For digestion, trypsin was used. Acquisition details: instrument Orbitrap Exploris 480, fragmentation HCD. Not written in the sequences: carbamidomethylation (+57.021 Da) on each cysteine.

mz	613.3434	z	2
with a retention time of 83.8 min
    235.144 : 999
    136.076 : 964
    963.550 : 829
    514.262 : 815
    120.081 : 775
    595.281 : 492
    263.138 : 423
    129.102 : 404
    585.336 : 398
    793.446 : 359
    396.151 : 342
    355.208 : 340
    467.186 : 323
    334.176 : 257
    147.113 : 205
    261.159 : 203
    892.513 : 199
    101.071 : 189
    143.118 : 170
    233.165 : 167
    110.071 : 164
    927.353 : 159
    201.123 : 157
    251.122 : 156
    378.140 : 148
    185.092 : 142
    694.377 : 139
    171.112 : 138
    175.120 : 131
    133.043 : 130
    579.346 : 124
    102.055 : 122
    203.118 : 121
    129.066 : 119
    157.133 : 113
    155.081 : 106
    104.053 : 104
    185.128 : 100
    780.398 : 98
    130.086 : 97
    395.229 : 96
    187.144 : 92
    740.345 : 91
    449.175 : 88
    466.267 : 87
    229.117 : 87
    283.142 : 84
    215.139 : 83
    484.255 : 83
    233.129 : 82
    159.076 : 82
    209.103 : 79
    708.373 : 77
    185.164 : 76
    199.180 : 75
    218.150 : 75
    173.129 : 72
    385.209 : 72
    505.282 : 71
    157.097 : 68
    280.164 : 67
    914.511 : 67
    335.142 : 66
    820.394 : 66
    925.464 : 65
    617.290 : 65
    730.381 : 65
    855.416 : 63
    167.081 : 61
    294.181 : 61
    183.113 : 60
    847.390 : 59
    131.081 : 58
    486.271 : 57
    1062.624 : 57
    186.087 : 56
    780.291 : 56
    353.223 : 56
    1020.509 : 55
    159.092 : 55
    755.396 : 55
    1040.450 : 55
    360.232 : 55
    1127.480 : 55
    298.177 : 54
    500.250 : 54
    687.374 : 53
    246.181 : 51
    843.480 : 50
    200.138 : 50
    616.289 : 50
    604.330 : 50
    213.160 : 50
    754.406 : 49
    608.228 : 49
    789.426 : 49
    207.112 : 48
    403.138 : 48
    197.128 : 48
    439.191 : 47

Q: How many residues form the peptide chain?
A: The peptide has 11 residues.

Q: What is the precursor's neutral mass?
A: First m/z − 1.00728, then × 2: 1224.672 Da.

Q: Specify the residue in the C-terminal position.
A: Lysine, i.e. K.

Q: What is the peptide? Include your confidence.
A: YVAVVDIATFK - 0.99

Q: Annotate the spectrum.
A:
  147.113 y1
  294.181 y2
  395.229 y3
  466.267 y4
  579.346 y5
  694.377 y6
  793.446 y7
  892.513 y8
  963.550 y9
  1062.624 y10
  263.138 b2
  334.176 b3
  129.102 y1-H2O
  130.086 y1-NH3
  235.144 a2
  385.209 internal-AVVD
  120.081 immonium F
  136.076 immonium Y